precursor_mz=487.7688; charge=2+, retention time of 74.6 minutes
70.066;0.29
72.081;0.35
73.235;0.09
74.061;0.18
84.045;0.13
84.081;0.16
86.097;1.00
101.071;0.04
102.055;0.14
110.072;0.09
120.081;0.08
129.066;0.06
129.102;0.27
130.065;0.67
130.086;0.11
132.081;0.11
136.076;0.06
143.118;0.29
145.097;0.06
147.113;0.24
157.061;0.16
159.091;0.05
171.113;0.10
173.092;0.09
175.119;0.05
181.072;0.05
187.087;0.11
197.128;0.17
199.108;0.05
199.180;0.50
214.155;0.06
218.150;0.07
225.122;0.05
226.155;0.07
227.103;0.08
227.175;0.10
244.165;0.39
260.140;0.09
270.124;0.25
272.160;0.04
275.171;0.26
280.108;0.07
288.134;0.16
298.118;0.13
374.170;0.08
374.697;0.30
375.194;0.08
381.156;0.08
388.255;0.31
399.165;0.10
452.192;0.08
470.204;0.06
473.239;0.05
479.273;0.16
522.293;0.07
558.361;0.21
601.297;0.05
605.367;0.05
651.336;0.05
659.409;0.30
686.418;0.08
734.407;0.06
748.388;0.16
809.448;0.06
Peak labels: y1 +K = 147.113 | y2 +A = 218.150 | y3 +G = 275.171 | y4 +L = 388.255 | y5²⁺ +V = 244.165 | y6 +A = 558.361 | y7 +T = 659.409 | y1-H2O = 129.102 | y1-NH3 = 130.086 | b2-H2O = 298.118 | b3-H2O = 399.165 | b4-H2O = 470.204 | a1 = 102.055 | a2 = 288.134 | int(TAV) = 272.160 | imm. V = 72.081 | imm. T = 74.061 | imm. E-H2O = 84.045 | imm. K-NH3 = 84.081 | imm. L/I = 86.097 | imm. W = 159.091
Peptide: EWTAVLGAK, 99%
Modifications: none | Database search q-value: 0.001 | Taxon: Nematostella vectensis | Precursor neutral mass: 973.523 Da | Order taken from the database: E1-W2

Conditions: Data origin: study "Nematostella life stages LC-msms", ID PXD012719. Sample organism: Nematostella vectensis. Peptides were generated by digestion with trypsin. For these measurements the instrument was Q Exactive and fragmentation was done by HCD.